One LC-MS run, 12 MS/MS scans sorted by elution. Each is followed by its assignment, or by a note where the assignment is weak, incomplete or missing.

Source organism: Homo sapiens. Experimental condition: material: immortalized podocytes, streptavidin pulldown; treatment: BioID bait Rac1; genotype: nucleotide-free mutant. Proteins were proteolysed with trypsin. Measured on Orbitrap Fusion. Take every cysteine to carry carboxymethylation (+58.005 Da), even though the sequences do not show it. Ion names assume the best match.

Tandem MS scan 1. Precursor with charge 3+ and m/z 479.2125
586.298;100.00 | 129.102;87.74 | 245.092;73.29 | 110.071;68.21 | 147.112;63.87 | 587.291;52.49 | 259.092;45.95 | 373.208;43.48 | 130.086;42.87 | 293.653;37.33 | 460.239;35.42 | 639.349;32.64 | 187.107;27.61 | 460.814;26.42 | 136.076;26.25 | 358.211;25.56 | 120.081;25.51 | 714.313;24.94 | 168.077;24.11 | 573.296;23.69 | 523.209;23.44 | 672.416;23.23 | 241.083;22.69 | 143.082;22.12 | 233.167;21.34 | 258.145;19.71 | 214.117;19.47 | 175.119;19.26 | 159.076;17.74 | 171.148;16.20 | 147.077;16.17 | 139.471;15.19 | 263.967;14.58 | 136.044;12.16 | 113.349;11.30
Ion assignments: none
Putative peptide: unknown

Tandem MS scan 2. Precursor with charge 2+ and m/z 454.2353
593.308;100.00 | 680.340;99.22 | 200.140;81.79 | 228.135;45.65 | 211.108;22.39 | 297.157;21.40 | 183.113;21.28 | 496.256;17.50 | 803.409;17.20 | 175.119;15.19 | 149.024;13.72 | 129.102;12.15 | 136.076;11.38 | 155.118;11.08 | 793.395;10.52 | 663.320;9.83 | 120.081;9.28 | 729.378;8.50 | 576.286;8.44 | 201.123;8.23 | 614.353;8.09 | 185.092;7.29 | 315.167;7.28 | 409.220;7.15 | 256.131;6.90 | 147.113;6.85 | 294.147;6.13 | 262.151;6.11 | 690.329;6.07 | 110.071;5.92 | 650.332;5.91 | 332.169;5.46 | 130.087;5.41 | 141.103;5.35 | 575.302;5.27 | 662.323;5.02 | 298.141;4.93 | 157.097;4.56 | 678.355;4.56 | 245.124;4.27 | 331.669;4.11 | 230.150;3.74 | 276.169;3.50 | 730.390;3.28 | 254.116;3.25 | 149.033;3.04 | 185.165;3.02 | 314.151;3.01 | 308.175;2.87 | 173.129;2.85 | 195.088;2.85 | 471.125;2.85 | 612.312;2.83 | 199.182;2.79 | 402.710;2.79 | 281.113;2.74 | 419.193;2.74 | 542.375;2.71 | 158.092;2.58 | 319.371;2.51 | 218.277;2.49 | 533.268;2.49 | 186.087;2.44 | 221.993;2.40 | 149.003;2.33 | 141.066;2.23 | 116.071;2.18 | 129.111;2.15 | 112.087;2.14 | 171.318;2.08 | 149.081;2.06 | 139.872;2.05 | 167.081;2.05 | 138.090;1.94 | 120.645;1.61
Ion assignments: 175.12 y1 +R; 262.15 y2 +S; 409.22 y3 +F; 496.26 y4 +S; 593.31 y5 +P; 297.16 y5++; 680.34 y6 +S; 228.14 b2 +NL; 315.17 b3 +S; 158.09 y1-NH3; 245.12 y2-NH3; 575.30 y5-H2O; 576.29 y5-NH3; 662.32 y6-H2O; 663.32 y6-NH3; 331.67 y6-H2O++; 211.11 b2-NH3; 298.14 b3-NH3; 200.14 a2; 157.10 internal-SP-CO; 167.08 internal-SP-H2O; 173.13 internal-LS-CO; 183.11 internal-LS-H2O; 185.09 internal-SP; 201.12 internal-LS; 419.19 internal-SPSF; 112.09 Imm-R-NH3; 120.08 Imm-F
Putative peptide: NLSPSFSR, probable, 90%

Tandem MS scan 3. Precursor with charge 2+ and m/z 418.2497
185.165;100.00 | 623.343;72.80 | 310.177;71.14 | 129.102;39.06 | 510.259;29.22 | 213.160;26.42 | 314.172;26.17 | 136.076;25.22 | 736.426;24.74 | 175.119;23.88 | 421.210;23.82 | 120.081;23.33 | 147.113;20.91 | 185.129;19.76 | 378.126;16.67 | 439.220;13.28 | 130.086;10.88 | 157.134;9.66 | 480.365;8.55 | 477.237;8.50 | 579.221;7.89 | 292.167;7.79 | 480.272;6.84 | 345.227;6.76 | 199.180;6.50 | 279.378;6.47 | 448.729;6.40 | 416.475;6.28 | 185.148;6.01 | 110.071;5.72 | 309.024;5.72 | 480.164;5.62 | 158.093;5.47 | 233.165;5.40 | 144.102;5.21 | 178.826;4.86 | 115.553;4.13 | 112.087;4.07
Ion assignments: 147.11 y1 +K; 310.18 y2 +Y; 439.22 y3 +E; 510.26 y4 +A; 623.34 y5 +L; 736.43 y6 +L; 213.16 b2 +VL; 129.10 y1-H2O; 130.09 y1-NH3; 292.17 y2-H2O; 421.21 y3-H2O; 185.17 a2; 157.13 internal-LA-CO; 185.13 internal-LA; 314.17 internal-LAE; 477.24 internal-LAEY; 136.08 Imm-Y
Putative peptide: VLLAEYK, probable, 95%

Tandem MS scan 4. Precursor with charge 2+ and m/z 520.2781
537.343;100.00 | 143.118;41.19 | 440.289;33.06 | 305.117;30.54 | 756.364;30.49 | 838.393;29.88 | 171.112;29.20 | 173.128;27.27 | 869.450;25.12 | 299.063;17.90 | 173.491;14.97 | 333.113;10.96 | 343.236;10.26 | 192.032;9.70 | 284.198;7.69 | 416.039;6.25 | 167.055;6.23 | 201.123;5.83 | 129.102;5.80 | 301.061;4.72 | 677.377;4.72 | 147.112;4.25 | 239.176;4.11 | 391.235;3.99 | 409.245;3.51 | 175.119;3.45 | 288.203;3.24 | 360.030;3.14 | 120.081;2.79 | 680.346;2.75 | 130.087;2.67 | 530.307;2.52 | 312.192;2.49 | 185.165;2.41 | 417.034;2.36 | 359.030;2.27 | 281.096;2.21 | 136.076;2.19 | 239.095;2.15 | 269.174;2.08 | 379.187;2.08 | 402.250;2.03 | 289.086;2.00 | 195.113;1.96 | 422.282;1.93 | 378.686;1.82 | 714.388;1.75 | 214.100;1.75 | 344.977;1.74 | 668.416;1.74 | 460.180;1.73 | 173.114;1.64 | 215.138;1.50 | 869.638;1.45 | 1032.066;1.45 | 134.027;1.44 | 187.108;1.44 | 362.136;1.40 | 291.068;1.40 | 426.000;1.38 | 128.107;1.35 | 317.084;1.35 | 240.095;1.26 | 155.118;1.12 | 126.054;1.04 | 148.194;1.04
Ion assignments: none
Putative peptide: no confident match

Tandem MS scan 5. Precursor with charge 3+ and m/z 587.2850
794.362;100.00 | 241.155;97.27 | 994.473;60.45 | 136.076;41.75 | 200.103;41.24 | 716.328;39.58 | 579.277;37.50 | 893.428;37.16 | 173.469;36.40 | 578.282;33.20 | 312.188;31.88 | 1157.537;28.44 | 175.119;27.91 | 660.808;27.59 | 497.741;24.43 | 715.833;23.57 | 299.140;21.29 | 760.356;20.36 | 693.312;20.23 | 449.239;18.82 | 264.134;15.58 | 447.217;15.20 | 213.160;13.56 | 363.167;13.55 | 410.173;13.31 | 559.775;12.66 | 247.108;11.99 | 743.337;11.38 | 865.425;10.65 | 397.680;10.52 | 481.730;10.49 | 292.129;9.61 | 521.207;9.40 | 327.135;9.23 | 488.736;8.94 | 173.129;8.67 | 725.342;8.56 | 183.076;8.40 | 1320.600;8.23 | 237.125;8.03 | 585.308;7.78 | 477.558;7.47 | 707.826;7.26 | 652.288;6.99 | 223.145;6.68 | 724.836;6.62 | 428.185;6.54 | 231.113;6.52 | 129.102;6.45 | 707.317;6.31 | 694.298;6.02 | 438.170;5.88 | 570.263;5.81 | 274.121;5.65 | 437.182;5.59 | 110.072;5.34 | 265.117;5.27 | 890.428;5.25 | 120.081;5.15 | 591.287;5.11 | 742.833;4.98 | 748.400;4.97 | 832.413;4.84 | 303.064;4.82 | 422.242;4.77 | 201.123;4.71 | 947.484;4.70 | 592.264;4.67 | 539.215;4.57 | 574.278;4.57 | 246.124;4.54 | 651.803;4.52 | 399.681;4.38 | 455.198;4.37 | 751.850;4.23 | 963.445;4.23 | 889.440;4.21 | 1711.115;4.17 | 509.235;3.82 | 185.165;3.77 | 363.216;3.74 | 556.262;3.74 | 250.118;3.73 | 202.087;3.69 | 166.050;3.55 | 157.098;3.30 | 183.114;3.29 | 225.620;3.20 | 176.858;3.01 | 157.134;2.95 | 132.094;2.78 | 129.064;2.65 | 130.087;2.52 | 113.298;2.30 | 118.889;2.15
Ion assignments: none
Putative peptide: unidentified

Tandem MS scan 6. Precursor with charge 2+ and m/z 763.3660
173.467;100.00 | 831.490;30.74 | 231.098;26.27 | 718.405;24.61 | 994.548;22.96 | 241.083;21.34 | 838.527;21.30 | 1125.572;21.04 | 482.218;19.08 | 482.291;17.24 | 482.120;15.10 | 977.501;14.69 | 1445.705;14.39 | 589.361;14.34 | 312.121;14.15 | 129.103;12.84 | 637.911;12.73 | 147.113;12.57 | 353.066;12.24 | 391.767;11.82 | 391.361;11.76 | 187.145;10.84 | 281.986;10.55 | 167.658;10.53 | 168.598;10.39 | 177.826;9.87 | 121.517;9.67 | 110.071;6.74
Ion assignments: 147.11 y1 +K; 589.36 y5; 718.41 y6 +E; 831.49 y7 +L; 994.55 y8 +Y; 129.10 y1-H2O; 241.08 b2-H2O; 312.12 b3-H2O; 231.10 a2
Putative peptide: EEASDYLELDTIK, probable, 90%

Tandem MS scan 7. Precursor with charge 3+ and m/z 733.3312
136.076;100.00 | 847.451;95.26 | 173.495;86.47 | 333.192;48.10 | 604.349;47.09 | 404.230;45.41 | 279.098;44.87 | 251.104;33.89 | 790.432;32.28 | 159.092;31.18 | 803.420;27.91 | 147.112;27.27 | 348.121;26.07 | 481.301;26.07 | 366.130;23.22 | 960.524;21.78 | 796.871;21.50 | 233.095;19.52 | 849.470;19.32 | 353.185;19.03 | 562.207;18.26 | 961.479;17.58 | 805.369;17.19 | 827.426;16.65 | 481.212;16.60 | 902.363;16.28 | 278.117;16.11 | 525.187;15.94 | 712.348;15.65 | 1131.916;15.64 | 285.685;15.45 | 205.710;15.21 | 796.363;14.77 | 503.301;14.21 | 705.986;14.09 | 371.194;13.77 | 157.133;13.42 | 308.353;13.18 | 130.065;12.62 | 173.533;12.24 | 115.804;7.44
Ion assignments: none
Putative peptide: no reliable match

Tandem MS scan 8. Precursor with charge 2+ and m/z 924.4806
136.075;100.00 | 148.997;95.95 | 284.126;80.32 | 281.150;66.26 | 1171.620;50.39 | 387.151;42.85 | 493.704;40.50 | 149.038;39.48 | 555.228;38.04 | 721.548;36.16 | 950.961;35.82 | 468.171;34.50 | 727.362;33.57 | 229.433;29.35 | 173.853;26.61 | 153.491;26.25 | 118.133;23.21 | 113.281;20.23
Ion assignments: 281.15 y2 +YV; 1171.62 b11; 284.13 internal-PEG; 136.08 Imm-Y
Putative peptide: ILQNPISSGFNPEGIYV, possible, 60%

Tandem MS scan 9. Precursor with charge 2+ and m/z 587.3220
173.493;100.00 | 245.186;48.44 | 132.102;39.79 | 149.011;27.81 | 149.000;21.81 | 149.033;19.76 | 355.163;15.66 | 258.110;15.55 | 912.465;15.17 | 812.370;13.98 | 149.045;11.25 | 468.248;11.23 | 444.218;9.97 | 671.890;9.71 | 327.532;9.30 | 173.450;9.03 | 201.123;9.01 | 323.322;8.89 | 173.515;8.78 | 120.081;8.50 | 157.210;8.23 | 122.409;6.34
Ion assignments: 132.10 y1 +L; 245.19 y2 +L; 355.16 b4-H2O; 468.25 b5-H2O; 812.37 b8-H2O
Putative peptide: DGLSIQESVLL, possible, 60%

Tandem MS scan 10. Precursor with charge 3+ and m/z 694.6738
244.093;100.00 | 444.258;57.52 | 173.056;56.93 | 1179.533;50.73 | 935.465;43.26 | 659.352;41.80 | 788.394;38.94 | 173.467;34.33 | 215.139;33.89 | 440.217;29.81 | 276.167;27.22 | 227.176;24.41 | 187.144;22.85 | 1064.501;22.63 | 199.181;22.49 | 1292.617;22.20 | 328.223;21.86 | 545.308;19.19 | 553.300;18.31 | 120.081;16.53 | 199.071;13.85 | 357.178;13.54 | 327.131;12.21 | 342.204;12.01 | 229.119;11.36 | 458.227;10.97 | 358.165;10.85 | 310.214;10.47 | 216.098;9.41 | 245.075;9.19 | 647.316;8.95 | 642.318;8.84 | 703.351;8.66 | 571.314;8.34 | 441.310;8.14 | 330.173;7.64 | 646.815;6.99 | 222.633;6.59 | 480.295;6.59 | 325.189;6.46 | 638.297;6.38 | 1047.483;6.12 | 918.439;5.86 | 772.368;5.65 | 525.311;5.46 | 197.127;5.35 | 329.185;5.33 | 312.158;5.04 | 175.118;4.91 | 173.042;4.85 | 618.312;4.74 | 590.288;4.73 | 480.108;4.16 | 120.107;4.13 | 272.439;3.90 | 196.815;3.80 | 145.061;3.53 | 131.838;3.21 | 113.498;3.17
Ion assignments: none
Putative peptide: not identified

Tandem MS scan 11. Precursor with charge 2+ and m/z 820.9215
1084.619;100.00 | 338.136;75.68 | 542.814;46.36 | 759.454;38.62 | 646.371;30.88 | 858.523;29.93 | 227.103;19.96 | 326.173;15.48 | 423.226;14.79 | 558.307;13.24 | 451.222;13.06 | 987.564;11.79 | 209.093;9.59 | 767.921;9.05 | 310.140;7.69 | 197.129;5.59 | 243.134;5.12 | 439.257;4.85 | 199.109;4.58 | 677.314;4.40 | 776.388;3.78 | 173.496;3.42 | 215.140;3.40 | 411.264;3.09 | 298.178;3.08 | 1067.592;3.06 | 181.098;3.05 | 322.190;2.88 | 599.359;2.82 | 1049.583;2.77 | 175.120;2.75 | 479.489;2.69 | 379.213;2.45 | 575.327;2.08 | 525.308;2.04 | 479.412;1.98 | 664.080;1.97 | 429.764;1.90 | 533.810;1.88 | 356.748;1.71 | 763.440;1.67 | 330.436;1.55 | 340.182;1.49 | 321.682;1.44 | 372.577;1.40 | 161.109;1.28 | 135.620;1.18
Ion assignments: none
Putative peptide: no reliable match

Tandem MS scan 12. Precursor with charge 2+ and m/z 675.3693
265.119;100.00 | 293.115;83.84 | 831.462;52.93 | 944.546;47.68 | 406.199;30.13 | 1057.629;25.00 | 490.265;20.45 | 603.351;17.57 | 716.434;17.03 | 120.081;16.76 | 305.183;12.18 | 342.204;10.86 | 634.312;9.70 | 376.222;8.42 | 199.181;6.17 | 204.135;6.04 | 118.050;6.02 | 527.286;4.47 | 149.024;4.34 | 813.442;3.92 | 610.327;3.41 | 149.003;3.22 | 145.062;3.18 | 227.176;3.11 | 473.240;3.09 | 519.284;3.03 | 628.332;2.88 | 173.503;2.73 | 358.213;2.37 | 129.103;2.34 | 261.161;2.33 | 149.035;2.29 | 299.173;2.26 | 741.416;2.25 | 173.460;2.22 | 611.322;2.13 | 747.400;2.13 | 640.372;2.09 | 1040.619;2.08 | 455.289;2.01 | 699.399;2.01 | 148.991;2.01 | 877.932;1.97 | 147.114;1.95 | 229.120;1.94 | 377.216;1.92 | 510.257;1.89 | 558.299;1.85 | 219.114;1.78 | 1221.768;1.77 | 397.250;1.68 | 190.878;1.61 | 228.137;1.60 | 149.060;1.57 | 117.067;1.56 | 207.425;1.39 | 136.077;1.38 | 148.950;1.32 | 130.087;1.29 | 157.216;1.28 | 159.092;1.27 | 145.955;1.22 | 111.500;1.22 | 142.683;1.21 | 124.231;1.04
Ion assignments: none
Putative peptide: no reliable match